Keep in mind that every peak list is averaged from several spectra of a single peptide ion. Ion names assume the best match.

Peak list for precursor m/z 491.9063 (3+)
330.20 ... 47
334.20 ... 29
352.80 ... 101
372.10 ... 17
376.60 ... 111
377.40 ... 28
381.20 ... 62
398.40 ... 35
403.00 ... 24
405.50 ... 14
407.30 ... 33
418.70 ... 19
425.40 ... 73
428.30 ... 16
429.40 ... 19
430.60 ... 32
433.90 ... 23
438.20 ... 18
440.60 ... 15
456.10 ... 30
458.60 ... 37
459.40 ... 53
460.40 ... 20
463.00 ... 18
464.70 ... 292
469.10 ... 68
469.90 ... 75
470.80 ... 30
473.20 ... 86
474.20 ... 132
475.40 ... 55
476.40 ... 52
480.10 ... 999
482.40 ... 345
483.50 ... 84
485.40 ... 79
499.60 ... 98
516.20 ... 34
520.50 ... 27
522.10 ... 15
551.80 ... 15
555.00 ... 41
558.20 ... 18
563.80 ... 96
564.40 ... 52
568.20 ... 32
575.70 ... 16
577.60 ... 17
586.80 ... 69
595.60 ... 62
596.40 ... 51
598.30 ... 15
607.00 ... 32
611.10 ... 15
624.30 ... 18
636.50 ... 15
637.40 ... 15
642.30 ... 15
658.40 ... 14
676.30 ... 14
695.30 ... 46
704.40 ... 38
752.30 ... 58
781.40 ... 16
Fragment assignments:
407.30	y3
704.40	y6
352.80	y6 2+
499.60	y9 2+
563.80	y10 2+
376.60	y10 3+ or b7-H2O 2+
Possible identities:
1. EAM[Oxidation]EHVGPSIYPK (99%)
Elemental formula: C65H100N16O21S; Share of listed intensity explained: 12%; Protein match: Peroxisomal protein 2 (SPBC17D11.03c, O74758); Protein positions: 42-54; Taxon: Schizosaccharomyces pombe; Order not shown by the fragments: E1-M3, H5-G7, P8-I10, Y11-K13

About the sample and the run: The sample originates from Schizosaccharomyces pombe. Fragmentation used: CID. Expect fragment mass errors of up to 0.5 m/z.